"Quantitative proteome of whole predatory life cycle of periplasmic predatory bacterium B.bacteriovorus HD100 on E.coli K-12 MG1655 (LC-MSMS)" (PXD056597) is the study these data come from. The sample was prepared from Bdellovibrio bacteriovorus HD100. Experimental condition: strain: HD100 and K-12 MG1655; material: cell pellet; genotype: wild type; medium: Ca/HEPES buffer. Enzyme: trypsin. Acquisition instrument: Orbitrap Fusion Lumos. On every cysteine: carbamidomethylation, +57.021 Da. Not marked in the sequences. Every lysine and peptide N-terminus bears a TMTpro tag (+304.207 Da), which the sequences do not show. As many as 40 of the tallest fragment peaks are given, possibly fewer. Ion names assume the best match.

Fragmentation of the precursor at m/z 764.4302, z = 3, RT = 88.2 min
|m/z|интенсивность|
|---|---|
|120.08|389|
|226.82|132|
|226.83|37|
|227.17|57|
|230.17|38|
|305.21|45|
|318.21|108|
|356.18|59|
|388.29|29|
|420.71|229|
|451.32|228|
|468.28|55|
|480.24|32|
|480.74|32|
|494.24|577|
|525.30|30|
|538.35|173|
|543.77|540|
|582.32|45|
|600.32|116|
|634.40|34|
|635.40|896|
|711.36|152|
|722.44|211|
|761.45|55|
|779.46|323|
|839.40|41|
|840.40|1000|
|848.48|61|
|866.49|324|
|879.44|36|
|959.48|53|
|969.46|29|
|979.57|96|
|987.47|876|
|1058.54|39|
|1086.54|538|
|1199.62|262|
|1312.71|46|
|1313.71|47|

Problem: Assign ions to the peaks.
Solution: y1 +K = 451.32, y2 +S = 538.35, y3 +P = 635.40, y3++ = 318.21, y4 +S = 722.44, y5 +G = 779.46, y6 +S = 866.49, y7 +L = 979.57, b1 +Y = 468.28, b2 +G = 525.30, b3 +G = 582.32, b4 +E = 711.36, b5 +E = 840.40, b6 +F = 987.47, b7 +V = 1086.54, b8 +L = 1199.62, b9 +L = 1312.71, y5-H2O = 761.45, y6-H2O = 848.48, b6-H2O = 969.46, a6 = 959.48, a7 = 1058.54, int. LL = 227.17, immonium F = 120.08, tag ion = 305.21, b9 isotope = 1313.71

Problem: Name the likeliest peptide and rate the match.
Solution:
* YGGEEFVLLLSGSPSK - 99%